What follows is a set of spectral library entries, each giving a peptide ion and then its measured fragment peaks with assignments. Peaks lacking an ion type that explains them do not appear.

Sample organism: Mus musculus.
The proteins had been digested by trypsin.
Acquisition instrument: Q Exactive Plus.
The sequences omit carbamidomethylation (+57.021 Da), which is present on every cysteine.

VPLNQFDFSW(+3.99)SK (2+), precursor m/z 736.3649
169.133	81	a(2)
197.128	100	b(2)
234.144	73	y(2)
325.186	51	int(PLN)
407.188	23	y(3)-NH3
424.216	20	y(3)
453.244	33	int(PLNQ)
511.251	43	y(4)
658.316	58	y(5)
678.322	34	y(11)-NH3(2+)
686.828	31	y(11)(2+)
773.342	45	y(6)
814.397	23	b(7)
920.411	59	y(7)
1031.463	26	b(9)-NH3
1048.474	28	y(8)
1145.499	37	y(9)-NH3
1162.517	57	y(9)
1275.606	24	y(10)
Est. probability: 0.90

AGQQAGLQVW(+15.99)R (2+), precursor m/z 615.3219
86.097	76	imm(L/I)
101.071	88	a(2)
129.066	26	b(2)
175.119	33	y(1)
186.086	18	int(GQ)
228.133	25	int(QV)
239.113	12	b(3)-H2O
240.097	23	b(3)-NH3
257.124	37	b(3)
368.155	24	b(4)-NH3
377.193	20	y(2)
385.182	13	b(4)
476.261	23	y(3)
604.316	31	y(4)
717.401	16	y(5)
774.423	100	y(6)
845.461	73	y(7)
956.485	17	y(8)-NH3
973.522	49	y(8)
Est. probability: 0.90

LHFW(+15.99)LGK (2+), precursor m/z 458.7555
84.081	48	imm(K-NH3)
86.097	100	imm(L/I)
110.071	50	imm(H)
120.081	16	imm(F)
129.102	39	y(1)-H2O
130.086	17	y(1)-NH3
147.112	28	y(1)
186.123	11	y(2)-H2O
187.107	8	y(2)-NH3
204.134	46	y(2)
223.154	23	a(2)
251.149	84	b(2)
257.139	7	int(HF-CO)
285.134	14	int(HF)
317.217	36	y(3)
350.150	9	int(FW(+15.99))
398.218	20	b(3)
402.212	31	y(6)(2+)
501.278	11	y(4)-H2O
582.279	8	b(4)-H2O
666.361	12	y(5)
Est. probability: 0.90